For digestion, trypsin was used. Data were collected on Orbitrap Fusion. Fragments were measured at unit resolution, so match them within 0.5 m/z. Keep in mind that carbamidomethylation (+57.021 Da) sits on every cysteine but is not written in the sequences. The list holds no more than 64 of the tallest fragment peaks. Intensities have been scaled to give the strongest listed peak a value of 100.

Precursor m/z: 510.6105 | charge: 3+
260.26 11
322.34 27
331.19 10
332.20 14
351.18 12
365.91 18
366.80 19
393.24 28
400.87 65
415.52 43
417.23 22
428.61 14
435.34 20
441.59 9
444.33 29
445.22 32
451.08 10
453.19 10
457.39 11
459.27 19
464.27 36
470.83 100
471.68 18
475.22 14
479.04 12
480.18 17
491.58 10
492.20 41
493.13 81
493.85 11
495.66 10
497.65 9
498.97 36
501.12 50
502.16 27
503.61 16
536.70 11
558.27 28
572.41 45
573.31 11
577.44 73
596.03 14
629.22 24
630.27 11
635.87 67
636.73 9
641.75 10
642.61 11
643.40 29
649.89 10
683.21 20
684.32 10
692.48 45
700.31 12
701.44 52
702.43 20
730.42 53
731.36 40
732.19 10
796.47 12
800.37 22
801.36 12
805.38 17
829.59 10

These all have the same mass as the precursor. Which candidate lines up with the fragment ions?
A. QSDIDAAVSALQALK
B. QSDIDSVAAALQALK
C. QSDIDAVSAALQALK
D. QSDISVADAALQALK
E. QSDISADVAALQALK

A.

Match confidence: 0.99
Labelled peaks: y(2) = 260.26, y(3) or b(3) = 331.19, b(7)²⁺ = 351.18, y(7)²⁺ = 365.91, b(8)²⁺ = 400.87, y(8)²⁺ = 415.52, b(9)²⁺ or b(4) = 444.33, y(9)²⁺ = 451.08, y(4) = 459.27, b(10)-H2O²⁺ = 470.83, y(5) = 572.41, y(5) iso1 = 573.31, b(13)²⁺ = 635.87, y(6) = 643.40, b(14)²⁺ = 692.48, y(14)²⁺ = 701.44, y(7) = 730.42, b(8) = 800.37, b(8) iso1 = 801.36, y(8) = 829.59